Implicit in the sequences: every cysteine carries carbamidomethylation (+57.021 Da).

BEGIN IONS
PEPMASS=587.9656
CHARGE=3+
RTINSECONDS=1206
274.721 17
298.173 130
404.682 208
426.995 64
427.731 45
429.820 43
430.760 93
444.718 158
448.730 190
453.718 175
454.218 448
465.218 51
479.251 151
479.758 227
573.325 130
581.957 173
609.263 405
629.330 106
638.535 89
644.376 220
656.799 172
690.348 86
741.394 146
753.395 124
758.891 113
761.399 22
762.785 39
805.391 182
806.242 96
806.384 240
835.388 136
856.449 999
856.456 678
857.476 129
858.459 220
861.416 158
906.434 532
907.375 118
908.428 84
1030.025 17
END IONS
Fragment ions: 444.718 b9-H2O++, 453.718 b9++, 479.251 y8++, 581.957 precursor-H2O+++, 609.263 b6, 644.376 y5, 741.394 y6-H2O, 805.391 b8, 856.449 y7, 906.434 b9
Peptide: AADHDVPVTPDEIVQR
Conf.: probable
Modified residues: none; Formula: C75H120N22O27; Calculated mass: 1760.8693 Da; Mass error: +3.2 ppm; Bonds covered: 4 of 15; Protein match: Phosphoribosylaminoimidazole-succinocarboxamide synthase, chloroplastic (purC, Q6T7F0); Neutral mass: 1760.875 Da; Stretches of unproven order: A1-V6, P7-V8, P10-D11, E12-R16

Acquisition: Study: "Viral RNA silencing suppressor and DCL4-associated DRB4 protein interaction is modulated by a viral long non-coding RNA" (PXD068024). Species: Nicotiana benthamiana. Proteolysis was carried out with trypsin.